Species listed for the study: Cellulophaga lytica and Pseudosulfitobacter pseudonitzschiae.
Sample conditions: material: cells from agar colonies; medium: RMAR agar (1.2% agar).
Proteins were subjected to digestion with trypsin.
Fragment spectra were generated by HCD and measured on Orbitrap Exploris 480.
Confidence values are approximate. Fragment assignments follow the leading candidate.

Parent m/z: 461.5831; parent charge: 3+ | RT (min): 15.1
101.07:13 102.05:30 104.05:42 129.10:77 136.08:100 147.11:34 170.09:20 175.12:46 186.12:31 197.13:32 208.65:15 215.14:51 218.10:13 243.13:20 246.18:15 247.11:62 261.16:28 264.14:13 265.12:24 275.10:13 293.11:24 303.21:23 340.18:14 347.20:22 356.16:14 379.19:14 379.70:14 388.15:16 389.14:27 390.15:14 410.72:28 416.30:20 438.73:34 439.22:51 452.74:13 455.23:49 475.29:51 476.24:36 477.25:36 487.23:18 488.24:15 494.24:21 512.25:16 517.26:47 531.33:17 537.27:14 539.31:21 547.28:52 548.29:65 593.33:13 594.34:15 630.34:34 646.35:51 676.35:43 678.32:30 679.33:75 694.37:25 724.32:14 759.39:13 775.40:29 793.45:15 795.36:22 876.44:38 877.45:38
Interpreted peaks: 129.10 (y1-H2O), 147.11 (y1), 261.16 (y2), 475.29 (y4), 494.24 (b5-H2O), 512.25 (b5), 724.32 (b7), 795.36 (b8)
Peptide matches: {"ATHTTPDAITINK": "90%"}
Chemical formula: C59H99N17O21 | Monoisotopic mass: 1381.7201 Da | Matched intensity: 14% | Backbone bonds with an ion: 6 of 12 | Species: Cellulophaga lytica | Order not fixed by the main ion series: A1-T5, P6-D7, T10-I11
Likely also present: QYNVTEDDIKR (3+, m/z 460.90): 175.12 (y1), 303.21 (y2), 416.30 (y3), 646.35 (y5), 775.40 (y6), 876.44 (y7)